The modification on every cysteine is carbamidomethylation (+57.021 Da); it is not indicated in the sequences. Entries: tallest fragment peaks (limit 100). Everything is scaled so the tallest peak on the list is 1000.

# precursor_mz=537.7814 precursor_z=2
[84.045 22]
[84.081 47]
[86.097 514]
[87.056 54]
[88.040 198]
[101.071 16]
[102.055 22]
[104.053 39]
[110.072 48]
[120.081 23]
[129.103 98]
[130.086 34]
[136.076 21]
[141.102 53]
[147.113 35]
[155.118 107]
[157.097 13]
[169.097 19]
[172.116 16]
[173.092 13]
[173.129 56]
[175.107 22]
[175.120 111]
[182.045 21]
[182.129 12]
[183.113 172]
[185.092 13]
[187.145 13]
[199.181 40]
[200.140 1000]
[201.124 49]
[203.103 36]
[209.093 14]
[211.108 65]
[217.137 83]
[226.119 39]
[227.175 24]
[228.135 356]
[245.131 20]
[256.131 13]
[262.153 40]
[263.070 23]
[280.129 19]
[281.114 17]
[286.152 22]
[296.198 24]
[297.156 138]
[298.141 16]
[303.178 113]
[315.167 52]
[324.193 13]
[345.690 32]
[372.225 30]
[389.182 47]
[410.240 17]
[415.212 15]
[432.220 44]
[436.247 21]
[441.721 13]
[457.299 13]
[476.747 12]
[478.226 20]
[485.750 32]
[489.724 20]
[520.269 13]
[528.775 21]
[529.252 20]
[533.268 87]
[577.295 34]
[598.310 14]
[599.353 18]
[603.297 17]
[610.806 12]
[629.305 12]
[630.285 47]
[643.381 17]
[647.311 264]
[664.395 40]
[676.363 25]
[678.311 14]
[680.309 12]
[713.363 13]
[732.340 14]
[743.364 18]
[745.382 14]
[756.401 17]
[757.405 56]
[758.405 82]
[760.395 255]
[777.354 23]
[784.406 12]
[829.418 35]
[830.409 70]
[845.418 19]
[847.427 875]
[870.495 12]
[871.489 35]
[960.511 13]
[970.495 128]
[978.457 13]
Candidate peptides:
1. NLSLNTEQR [99%]
Modified residues: none | Chemical formula: C43H75N15O17 | Theoretical neutral mass: 1073.5465 Da | Error: +1.6 ppm | Share of listed intensity explained: 67% | Organism: Photorhabdus laumondii | Order not shown by the fragments: none
Assigned peaks: 84.045 imm. E-H2O; 86.097 imm. L/I; 87.056 a(1); 101.071 imm. Q; 102.055 imm. E; 173.129 int LS-CO; 175.120 y(1); 183.113 int LS-H2O; 200.140 a(2); 201.124 int LS; 211.108 b(2)-NH3; 228.135 b(2); 286.152 y(2)-NH3; 297.156 b(3)-H2O; 298.141 b(3)-NH3; 303.178 y(2); 315.167 b(3); 410.240 b(4)-H2O; 415.212 y(7)-H2O++; 432.220 y(3); 528.775 precursor-H2O++; 533.268 y(4); 629.305 y(5)-H2O; 630.285 y(5)-NH3; 647.311 y(5); 743.364 y(6)-NH3; 760.395 y(6); 829.418 y(7)-H2O; 847.427 y(7); 960.511 y(8)

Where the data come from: Organism(s): Photorhabdus laumondii. Cell pellets lysed in deoxycholate buffer, reduced with TCEP, alkylated with chloroacetamide, trypsin digested, desalted on C18 spin columns; nanoLC C18 30 min gradient on Q Exactive Plus, label-free quantification. Digestion protease: trypsin.